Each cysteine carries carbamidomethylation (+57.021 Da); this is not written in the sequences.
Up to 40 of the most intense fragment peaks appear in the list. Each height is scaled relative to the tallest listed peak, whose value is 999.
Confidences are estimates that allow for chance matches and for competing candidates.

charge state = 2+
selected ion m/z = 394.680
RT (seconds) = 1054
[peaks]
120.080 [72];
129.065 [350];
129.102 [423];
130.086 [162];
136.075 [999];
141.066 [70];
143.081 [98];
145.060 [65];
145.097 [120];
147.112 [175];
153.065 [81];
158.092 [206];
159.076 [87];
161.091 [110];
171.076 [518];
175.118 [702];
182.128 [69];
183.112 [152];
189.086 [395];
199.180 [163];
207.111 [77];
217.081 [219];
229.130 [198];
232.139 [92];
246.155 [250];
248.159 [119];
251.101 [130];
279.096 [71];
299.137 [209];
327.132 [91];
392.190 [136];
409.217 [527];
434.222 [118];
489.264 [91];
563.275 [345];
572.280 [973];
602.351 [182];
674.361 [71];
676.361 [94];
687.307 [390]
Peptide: TDDPQGR
Confidence: 95%
Alternative assignments: none close
Modifications: none; Monoisotopic mass: 787.3460 Da; Intensity explained: 34%; Bonds covered: 5 of 6; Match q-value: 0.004; Protein match: Damage specific DNA binding protein 1 (Ddb1, A0A494BAF6); Position in protein: 194-200; Species: Mus musculus; Order not shown by the fragments: P4-Q5
Fragment ions: y1-17 at 158.092, y1 at 175.118, a2 at 189.086, b2 at 217.081, y4(2+) at 229.130, y2 at 232.139, y5 at 572.280, y6 at 687.307

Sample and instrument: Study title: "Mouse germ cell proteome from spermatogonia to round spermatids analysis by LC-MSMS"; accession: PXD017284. Derived from Mus musculus. Recorded for this sample: material: male germ cells; fraction: fraction 1. Protease for the digest: trypsin. Run on Q Exactive HF, fragmented with HCD.